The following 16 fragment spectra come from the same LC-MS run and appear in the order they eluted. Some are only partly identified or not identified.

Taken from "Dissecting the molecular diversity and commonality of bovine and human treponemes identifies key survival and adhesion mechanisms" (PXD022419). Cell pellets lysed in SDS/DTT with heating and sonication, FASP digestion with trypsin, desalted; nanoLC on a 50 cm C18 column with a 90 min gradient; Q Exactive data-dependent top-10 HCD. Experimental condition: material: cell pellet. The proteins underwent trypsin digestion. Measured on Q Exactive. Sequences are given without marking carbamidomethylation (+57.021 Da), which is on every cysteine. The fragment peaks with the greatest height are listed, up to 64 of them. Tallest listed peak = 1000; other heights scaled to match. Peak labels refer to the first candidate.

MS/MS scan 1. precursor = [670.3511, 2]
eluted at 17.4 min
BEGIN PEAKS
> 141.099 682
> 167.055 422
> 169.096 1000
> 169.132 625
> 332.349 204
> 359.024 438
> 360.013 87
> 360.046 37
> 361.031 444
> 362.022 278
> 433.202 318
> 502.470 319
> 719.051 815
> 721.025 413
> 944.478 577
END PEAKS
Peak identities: 944.478: y9, 169.096: b2
Hits:
  APVQSSAHTQSVK - 0.60

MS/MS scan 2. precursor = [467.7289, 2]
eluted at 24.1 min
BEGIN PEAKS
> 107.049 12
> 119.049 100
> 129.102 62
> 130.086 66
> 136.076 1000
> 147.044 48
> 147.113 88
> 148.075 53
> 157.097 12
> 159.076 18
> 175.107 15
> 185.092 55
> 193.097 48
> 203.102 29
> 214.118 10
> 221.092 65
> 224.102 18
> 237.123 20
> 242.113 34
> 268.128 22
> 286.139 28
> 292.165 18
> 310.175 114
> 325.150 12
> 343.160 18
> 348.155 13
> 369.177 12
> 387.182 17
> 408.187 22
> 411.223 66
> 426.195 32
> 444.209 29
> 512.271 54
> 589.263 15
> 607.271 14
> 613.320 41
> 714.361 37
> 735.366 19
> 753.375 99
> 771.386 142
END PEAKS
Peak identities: 147.113: y1, 310.175: y2, 411.223: y3, 512.271: y4, 613.320: y5, 714.361: y6, 771.386: y7, 221.092: b2, 129.102: y1-H2O, 130.086: y1-NH3, 292.165: y2-H2O, 753.375: y7-H2O, 607.271: b6-H2O, 193.097: a2, 159.076: internal GT, 175.107: internal TT-CO, 185.092: internal TT-H2O, 203.102: internal TT, 136.076: Imm-Y
Hits:
  YGTTTTYK - 0.99
PTMs: none

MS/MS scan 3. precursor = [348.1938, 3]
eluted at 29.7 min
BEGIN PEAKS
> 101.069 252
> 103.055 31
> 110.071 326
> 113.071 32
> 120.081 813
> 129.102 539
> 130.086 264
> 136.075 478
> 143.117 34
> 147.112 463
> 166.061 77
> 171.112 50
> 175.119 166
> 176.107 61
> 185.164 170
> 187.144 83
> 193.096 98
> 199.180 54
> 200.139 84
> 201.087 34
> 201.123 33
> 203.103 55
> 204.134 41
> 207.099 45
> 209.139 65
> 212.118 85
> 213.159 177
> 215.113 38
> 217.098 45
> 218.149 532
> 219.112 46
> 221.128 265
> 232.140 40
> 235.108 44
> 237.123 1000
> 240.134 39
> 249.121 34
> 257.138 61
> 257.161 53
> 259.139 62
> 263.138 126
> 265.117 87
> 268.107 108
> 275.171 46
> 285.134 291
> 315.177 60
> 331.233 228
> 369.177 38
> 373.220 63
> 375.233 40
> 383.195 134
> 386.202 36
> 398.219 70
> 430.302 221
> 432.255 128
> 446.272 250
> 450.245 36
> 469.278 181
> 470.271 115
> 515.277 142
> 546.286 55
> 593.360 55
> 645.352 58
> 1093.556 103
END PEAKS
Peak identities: 147.112: y1, 275.171: y2, 546.286: y5, 645.352: y6, 398.219: b3, 129.102: y1-H2O, 130.086: y1-NH3, 257.161: y2-H2O, 386.202: y3-H2O, 383.195: y7-NH3²⁺, 110.071: Imm-H, 120.081: Imm-F
Hits:
  LFHVAAEQK - 0.95
PTMs: none

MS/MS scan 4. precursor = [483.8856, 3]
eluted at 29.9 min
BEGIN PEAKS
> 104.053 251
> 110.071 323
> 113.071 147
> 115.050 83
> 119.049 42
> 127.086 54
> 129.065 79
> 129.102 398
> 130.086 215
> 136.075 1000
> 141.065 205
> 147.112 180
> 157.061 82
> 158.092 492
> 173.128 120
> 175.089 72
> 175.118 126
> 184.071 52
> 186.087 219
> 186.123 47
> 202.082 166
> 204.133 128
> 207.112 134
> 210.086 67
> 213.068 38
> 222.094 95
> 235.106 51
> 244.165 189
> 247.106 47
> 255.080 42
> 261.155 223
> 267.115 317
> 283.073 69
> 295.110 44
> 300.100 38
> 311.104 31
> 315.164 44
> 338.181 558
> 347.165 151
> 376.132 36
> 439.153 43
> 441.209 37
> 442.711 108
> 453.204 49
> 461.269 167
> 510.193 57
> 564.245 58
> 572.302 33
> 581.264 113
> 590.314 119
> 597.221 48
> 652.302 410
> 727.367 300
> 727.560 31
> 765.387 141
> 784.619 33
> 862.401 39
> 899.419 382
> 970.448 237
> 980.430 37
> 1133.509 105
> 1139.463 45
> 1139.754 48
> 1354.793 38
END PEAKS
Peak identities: 147.112: y1, 204.133: y2, 261.155: y3, 461.269: y5, 590.314: y6, 727.367: y7, 899.419: y9, 970.448: y10, 1133.509: y11, 186.087: b2, 129.102: y1-H2O, 130.086: y1-NH3, 186.123: y2-H2O, 572.302: y6-H2O, 441.209: y9-H2O²⁺, 300.100: b3-NH3, 158.092: a2, 115.050: internal GG, 129.065: internal AG, 207.112: internal YA-CO, 235.106: internal YA, 267.115: internal MY-CO, 295.110: internal MY, 439.153: internal GDHE, 104.053: Imm-M, 110.071: Imm-H, 136.075: Imm-Y
Hits:
  NAMYAGDHESLGGK - 0.99
PTMs: none
Probably mixed in: NSLAQDYR, charge 2, m/z 483.73; its peaks: 175.118: y1, 202.082: b2, 315.164: b3, 338.181: y2, 453.204: y3, 581.264: y4, 652.302: y5, 765.387: y6

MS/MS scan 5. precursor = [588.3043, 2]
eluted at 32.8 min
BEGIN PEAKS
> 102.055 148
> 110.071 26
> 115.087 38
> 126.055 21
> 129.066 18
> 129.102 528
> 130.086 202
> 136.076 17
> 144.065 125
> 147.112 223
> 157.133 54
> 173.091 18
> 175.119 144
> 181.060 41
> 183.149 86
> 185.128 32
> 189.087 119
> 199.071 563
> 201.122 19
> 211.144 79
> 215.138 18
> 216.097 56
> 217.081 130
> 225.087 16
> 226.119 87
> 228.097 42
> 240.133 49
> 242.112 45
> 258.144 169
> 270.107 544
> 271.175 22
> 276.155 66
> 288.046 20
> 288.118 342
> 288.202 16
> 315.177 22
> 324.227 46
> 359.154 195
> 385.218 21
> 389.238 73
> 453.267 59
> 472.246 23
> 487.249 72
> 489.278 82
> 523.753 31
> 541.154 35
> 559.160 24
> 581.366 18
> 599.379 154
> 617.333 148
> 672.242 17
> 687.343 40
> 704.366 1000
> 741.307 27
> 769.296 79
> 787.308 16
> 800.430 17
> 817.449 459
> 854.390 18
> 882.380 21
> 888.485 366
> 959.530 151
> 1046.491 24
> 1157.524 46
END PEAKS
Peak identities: 175.119: y1, 288.202: y2, 489.278: y4, 617.333: y5, 704.366: y6, 817.449: y7, 888.485: y8, 959.530: y9, 217.081: b2, 288.118: b3, 359.154: b4, 271.175: y2-NH3, 385.218: y3-NH3, 800.430: y7-NH3, 199.071: b2-H2O, 270.107: b3-H2O, 189.087: a2, 157.133: internal AI-CO, 173.091: internal TA, 185.128: internal AI, 201.122: internal IS, 216.097: internal SQ
Hits:
  DTAAISQSNIR - 0.99
PTMs: none

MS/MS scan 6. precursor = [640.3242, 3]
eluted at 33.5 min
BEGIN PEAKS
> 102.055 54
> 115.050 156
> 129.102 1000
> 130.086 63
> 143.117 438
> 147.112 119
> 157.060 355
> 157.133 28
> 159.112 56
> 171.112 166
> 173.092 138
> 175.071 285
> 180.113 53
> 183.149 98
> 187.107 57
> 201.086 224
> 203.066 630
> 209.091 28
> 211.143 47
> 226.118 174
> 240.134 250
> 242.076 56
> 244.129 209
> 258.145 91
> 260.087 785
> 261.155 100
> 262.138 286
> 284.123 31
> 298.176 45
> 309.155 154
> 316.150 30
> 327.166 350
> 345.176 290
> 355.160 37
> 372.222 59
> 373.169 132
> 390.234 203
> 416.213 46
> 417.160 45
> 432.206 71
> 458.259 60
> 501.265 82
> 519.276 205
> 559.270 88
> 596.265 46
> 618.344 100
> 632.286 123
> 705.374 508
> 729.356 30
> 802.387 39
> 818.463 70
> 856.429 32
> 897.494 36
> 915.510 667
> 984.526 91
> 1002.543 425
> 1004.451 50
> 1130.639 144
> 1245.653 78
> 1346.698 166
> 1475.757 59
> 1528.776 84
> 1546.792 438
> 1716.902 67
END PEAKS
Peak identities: 147.112: y1, 262.138: y2, 390.234: y3, 519.276: y4, 618.344: y5, 705.374: y6, 818.463: y7, 915.510: y8, 458.259: y8²⁺, 1002.543: y9, 1130.639: y10, 1245.653: y11, 1475.757: y13, 1546.792: y14, 1716.902: y16, 203.066: b2, 260.087: b3, 373.169: b4, 1004.451: b10, 129.102: y1-H2O, 130.086: y1-NH3, 244.129: y2-H2O, 372.222: y3-H2O, 187.107: y3-NH3²⁺, 501.265: y4-H2O, 897.494: y8-H2O, 984.526: y9-H2O, 1528.776: y14-H2O, 242.076: b3-H2O, 355.160: b4-H2O, 175.071: a2, 345.176: a4, 143.117: internal GI-CO, 171.112: internal GI, 173.092: internal AE-CO, 183.149: internal PI-CO, 201.086: internal AE, 211.143: internal PI, 240.134: internal EK-H2O, 258.145: internal EK, 298.176: internal SPI, 316.150: internal SVE, 417.160: internal AETD, 432.206: internal TDKS, 102.055: Imm-E
Hits:
  SDGIAETDKSPISVEKDK - 0.99
PTMs: none

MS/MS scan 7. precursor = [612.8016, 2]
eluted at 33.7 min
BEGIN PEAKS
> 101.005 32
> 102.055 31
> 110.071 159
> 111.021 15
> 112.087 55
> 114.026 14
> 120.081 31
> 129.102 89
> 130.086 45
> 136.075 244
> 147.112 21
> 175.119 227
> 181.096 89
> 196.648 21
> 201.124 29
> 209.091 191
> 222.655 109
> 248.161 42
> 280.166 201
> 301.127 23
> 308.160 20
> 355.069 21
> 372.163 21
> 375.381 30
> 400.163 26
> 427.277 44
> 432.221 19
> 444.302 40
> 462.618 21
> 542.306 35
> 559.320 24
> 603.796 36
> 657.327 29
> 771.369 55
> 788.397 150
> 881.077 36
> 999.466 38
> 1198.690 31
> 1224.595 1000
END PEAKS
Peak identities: 175.119: y1, 444.302: y3, 788.397: y6, 209.091: b2, 308.160: b3, 427.277: y3-NH3, 542.306: y4-NH3, 657.327: y5-NH3, 771.369: y6-NH3, 181.096: a2, 280.166: a3, 603.796: precursor-H2O²⁺, 1224.595: precursor, 102.055: Imm-E, 112.087: Imm-R-NH3
Hits:
  (-17.03)-QPVENDDLRR - 0.99
PTMs: cyclisation to pyroglutamate on the N-terminus

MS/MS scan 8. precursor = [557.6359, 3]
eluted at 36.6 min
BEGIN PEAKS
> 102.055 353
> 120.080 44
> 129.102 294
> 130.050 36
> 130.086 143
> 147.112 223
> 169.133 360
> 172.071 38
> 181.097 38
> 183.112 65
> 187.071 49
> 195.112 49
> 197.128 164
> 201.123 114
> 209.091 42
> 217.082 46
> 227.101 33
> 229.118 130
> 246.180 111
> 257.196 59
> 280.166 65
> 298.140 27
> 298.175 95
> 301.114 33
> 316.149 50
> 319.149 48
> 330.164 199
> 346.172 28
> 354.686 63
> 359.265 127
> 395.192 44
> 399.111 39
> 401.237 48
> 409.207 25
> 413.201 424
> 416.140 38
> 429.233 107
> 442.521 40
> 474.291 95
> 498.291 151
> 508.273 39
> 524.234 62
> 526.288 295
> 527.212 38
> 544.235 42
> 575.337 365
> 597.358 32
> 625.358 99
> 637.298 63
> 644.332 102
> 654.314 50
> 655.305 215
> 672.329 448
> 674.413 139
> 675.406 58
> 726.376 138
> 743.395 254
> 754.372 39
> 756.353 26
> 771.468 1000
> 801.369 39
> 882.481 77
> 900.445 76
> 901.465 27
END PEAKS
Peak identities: 147.112: y1, 246.180: y2, 359.265: y3, 474.291: y4, 575.337: y5, 674.413: y6, 257.196: b2, 129.102: b2²⁺, 672.329: b6, 900.445: b8, 130.086: y1-NH3, 654.314: b6-H2O, 655.305: b6-NH3, 754.372: b7-NH3, 644.332: a6, 169.133: internal PV-CO, 172.071: internal NG, 183.112: internal VT-H2O, 187.071: internal GE, 197.128: internal PV, 201.123: internal VT, 209.091: internal EP-H2O, 217.082: internal TD, 227.101: internal EP, 229.118: internal EV, 280.166: internal PVT-H2O, 298.140: internal VTD-H2O, 298.175: internal PVT, 301.114: internal NGE, 316.149: internal VTD, 330.164: internal TDL, 413.201: internal PVTD, 416.140: internal DNGE, 429.233: internal VTDL, 526.288: internal PVTDL, 625.358: internal PVTDLV, 102.055: Imm-E
Hits:
  KKDNGEVEPVTDLVK - 0.99
PTMs: none

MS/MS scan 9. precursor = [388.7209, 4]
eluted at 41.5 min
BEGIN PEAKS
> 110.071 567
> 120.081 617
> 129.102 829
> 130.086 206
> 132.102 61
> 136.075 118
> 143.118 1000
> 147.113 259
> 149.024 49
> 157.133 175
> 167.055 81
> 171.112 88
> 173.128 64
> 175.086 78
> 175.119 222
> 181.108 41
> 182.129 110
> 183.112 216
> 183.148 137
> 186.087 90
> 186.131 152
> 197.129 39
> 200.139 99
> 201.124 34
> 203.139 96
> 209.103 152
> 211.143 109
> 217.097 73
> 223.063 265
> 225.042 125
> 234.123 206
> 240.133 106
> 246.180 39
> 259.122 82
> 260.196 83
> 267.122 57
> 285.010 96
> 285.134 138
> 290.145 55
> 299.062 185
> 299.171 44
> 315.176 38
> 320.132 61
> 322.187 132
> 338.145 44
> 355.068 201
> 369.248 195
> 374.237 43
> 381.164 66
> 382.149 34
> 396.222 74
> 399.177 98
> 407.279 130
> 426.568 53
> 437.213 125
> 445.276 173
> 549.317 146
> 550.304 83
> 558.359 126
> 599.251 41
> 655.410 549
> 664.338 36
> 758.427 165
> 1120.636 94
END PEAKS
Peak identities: 147.113: y1, 260.196: y2, 374.237: y3, 445.276: y4, 558.359: y5, 655.410: y6, 1120.636: y10, 171.112: b2, 129.102: y1-H2O, 130.086: y1-NH3, 143.118: a2, 299.171: internal LAN, 320.132: internal HAE-H2O, 338.145: internal HAE, 396.222: internal PLAN, 399.177: internal NFH, 110.071: Imm-H, 120.081: Imm-F
Hits:
  GLNFHAEKPLANLK - 0.99
PTMs: none

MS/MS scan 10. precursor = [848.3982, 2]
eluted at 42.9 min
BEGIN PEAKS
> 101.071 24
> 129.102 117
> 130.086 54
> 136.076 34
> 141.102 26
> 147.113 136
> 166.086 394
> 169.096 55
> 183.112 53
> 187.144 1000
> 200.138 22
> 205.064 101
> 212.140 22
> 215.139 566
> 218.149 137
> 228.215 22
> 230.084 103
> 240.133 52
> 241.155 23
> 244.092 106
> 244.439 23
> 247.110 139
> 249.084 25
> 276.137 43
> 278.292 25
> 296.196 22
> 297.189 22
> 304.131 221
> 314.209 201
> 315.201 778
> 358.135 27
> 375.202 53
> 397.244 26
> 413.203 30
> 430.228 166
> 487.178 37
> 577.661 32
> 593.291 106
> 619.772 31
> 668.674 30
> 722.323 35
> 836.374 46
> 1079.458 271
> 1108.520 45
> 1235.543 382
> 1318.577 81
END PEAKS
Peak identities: 147.113: y1, 218.149: y2, 315.201: y3, 430.228: y4, 593.291: y5, 722.323: y6, 836.374: y7, 1079.458: y9, 1235.543: y11, 215.139: b2, 314.209: b3, 129.102: y1-H2O, 130.086: y1-NH3, 200.138: y2-H2O, 297.189: y3-H2O, 413.203: y4-NH3, 1318.577: y12-CH4SO, 296.196: b3-H2O, 397.244: b4-CH4SO, 187.144: a2, 141.102: internal PA-CO, 169.096: internal PA, 205.064: internal M(+15.99)G, 244.092: internal NE, 247.110: internal VM(+15.99), 304.131: internal VM(+15.99)G, 358.135: internal NEN, 487.178: internal NENE, 136.076: Imm-Y
Hits:
  TIVM(+15.99)GVNENEYDPAK - 0.99
PTMs: oxidation on M4

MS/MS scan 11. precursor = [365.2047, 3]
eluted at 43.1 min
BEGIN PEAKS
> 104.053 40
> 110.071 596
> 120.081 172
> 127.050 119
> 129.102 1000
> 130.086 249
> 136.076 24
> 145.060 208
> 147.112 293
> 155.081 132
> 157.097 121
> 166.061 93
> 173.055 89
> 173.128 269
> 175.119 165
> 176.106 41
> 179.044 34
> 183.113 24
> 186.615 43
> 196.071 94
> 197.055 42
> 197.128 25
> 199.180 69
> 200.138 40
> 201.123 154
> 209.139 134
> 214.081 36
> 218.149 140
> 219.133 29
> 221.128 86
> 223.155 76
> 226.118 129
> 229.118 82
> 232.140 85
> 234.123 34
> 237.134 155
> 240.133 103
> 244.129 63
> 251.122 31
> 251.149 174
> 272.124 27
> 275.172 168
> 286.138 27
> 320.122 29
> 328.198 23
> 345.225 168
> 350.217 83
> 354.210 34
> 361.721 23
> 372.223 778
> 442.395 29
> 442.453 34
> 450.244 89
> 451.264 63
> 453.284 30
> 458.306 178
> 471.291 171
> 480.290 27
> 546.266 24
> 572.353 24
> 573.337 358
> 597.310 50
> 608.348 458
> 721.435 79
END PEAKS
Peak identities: 147.112: y1, 218.149: y2, 275.172: y3, 372.223: y4, 186.615: y4²⁺, 471.291: y5, 608.348: y6, 721.435: y7, 173.055: b2, 129.102: y1-H2O, 130.086: y1-NH3, 200.138: y2-H2O, 201.123: y2-NH3, 354.210: y4-H2O, 145.060: a2, 155.081: internal PG, 197.128: internal VP, 209.139: internal HV-CO, 223.155: internal LH-CO, 226.118: internal PGA, 237.134: internal HV, 251.149: internal LH, 350.217: internal LHV, 451.264: internal SLLH, 110.071: Imm-H
Hits:
  DGSLLHVPGAK - 0.99
PTMs: none

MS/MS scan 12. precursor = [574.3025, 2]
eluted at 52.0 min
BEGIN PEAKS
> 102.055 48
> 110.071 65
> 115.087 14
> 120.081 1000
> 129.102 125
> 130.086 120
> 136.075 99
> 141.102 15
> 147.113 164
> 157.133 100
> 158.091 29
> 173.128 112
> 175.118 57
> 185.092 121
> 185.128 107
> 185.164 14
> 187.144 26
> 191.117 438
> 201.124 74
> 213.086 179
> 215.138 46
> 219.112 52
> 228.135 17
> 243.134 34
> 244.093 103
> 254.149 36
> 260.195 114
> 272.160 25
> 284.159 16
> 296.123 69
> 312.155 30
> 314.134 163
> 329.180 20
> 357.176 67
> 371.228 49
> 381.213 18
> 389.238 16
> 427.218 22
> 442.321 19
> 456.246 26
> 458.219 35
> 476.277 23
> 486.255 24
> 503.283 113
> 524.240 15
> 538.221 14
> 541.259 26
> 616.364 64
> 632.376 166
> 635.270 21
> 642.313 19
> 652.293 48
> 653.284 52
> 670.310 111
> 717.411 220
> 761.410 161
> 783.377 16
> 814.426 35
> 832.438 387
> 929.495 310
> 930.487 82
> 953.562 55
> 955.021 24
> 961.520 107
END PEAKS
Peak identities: 147.113: y1, 260.195: y2, 389.238: y3, 503.283: y4, 616.364: y5, 717.411: y6, 832.438: y7, 929.495: y8, 219.112: b2, 129.102: y1-H2O, 130.086: y1-NH3, 371.228: y3-H2O, 486.255: y4-NH3, 814.426: y7-H2O, 456.246: y8-H2O²⁺, 191.117: a2, 185.092: internal PD-CO, 187.144: internal TL-CO, 213.086: internal PD, 215.138: internal TL, 228.135: internal LN, 243.134: internal EI, 244.093: internal NE, 296.123: internal PDT-H2O, 314.134: internal PDT, 329.180: internal TLN, 357.176: internal LNE, 427.218: internal PDTL, 458.219: internal TLNE, 541.259: internal PDTLN, 102.055: Imm-E, 120.081: Imm-F
Hits:
  AFPDTLNEIK - 0.99
PTMs: none

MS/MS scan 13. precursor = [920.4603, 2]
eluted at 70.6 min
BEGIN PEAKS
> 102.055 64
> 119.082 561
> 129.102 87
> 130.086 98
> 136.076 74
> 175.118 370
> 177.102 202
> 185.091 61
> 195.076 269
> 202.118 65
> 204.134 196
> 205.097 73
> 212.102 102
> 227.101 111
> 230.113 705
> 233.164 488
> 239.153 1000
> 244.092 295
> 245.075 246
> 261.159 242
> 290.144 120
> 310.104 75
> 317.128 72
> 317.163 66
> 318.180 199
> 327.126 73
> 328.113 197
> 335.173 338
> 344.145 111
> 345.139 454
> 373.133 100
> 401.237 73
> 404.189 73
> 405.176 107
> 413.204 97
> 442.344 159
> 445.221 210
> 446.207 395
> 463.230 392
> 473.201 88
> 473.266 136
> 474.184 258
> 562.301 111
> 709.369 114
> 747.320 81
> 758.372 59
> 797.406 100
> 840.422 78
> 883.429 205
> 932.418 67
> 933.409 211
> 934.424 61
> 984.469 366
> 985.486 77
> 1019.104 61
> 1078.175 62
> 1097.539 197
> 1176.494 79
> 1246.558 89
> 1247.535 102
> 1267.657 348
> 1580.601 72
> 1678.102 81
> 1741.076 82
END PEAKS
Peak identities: 204.134: y2, 335.173: y3, 463.230: y4, 562.301: y5, 709.369: y6, 883.429: y8, 984.469: y9, 1267.657: y12, 230.113: b2, 345.139: b3, 474.184: b4, 129.102: y1-H2O, 130.086: y1-NH3, 317.163: y3-H2O, 445.221: y4-H2O, 446.207: y4-NH3, 212.102: b2-H2O, 327.126: b3-H2O, 328.113: b3-NH3, 202.118: a2, 317.128: internal QMG, 344.145: internal DEV, 373.133: internal QDE, 102.055: Imm-E
Hits:
  TQDEVGLLTSSFVQMGK - 0.99
PTMs: none

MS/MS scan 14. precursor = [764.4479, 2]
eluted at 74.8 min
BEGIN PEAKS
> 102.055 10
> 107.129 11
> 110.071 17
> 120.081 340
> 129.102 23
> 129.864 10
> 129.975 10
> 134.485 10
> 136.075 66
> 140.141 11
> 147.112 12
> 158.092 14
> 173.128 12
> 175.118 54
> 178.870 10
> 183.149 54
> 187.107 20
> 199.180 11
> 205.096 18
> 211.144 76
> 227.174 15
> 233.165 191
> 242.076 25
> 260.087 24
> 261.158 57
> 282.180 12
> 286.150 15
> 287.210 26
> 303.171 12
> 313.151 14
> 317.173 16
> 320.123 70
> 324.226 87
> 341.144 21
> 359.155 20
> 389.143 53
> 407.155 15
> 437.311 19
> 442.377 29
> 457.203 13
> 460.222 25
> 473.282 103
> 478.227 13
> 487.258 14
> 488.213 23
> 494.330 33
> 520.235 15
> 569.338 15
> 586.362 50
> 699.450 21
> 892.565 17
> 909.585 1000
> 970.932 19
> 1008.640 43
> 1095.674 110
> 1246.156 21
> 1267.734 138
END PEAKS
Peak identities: 175.118: y1, 303.171: y2, 473.282: y4, 586.362: y5, 699.450: y6, 909.585: y8, 1008.640: y9, 1095.674: y10, 1267.734: y12, 261.158: b2, 520.235: b5, 158.092: y1-NH3, 286.150: y2-NH3, 569.338: y5-NH3, 892.565: y8-NH3, 233.165: a2, 183.149: internal PL-CO, 187.107: internal SV, 199.180: internal LL-CO, 205.096: internal FG, 211.144: internal PL, 227.174: internal LL, 242.076: internal GDS-H2O, 260.087: internal GDS, 320.123: internal FGD, 324.226: internal PLL, 359.155: internal GDSV, 407.155: internal FGDS, 437.311: internal PLLI, 494.330: internal PLLIG, 120.081: Imm-F
Hits:
  IFGDSVPLLIGIQR - 0.99
PTMs: none

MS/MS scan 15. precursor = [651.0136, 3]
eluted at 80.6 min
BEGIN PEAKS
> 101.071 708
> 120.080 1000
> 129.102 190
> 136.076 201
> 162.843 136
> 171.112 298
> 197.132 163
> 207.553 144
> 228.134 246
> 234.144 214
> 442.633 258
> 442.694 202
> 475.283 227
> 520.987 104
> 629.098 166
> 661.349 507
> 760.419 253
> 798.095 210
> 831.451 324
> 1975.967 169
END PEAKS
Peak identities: 234.144: y2, 475.283: y5, 661.349: y7, 760.419: y8, 831.451: y9, 129.102: y1-H2O, 171.112: internal AV, 228.134: internal VQ, 101.071: Imm-Q, 120.080: Imm-F
Hits:
  FSQFAVAAAVQAVADAGLSK - 0.90
PTMs: none

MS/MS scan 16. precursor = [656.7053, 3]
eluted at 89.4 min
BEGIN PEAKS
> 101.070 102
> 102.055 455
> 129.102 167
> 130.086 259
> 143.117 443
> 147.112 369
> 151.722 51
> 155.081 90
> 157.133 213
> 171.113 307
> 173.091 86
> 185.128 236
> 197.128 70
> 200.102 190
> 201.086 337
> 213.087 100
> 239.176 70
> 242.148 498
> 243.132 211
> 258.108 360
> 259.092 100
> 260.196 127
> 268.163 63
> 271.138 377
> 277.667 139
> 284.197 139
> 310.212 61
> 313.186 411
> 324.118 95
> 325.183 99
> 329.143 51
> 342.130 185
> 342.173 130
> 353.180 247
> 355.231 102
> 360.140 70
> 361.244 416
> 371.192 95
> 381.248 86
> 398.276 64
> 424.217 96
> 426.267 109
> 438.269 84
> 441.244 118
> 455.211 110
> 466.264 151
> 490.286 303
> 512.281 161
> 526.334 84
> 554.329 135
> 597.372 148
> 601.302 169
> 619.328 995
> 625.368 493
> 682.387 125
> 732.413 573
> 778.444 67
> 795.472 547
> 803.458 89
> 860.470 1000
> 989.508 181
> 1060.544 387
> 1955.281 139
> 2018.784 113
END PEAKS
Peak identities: 147.112: y1, 260.196: y2, 361.244: y3, 490.286: y4, 619.328: y5, 732.413: y6, 803.458: y7, 860.470: y8, 989.508: y9, 1060.544: y10, 171.113: b2, 284.197: b3, 355.231: b4, 426.267: b5, 554.329: b6, 625.368: b7, 795.472: b9, 129.102: y1-H2O, 130.086: y1-NH3, 778.444: b9-NH3, 143.117: a2, 398.276: a5, 526.334: a6, 597.372: a7, 157.133: internal IA-CO, 173.091: internal AE-CO, 185.128: internal IA, 200.102: internal AQ, 201.086: internal AE, 242.148: internal GIA, 243.132: internal IE, 258.108: internal AEG, 259.092: internal EE, 271.138: internal AAQ, 313.186: internal QAL, 329.143: internal AEGA, 342.130: internal EET-H2O, 342.173: internal AAQA, 360.140: internal EET, 371.192: internal GLAE, 101.070: Imm-Q, 102.055: Imm-E
Hits:
  IGIAAQALGLAEGAIEETIK - 0.99
PTMs: none